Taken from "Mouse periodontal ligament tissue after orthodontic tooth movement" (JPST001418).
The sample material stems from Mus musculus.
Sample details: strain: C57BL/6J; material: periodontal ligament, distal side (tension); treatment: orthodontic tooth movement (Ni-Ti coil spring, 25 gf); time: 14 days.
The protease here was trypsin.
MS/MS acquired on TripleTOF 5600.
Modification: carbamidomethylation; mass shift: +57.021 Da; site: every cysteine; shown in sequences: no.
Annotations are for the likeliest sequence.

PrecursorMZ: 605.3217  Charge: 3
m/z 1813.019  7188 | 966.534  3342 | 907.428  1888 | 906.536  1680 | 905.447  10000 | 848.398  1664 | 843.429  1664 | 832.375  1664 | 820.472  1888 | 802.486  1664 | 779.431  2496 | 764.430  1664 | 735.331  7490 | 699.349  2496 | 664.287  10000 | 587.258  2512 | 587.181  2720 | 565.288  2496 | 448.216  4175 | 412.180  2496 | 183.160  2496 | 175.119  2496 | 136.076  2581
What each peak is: 175.119: y1 | 448.216: y4 | 664.287: y6 | 735.331: y7 | 848.398: y8 | 905.447: y9 | 966.534: b9 | 699.349: y13-NH3++
Best match: GLQTPLWIGLASEEGSR
Estimated confidence: 0.90
Mods: none
Formula: C80H128N22O26
Mass error: +3.4 ppm
Taxon: Mus musculus
Neutral mass: 1812.943 Da
Order taken from the database: G1-I8, S12-E13, E14-S16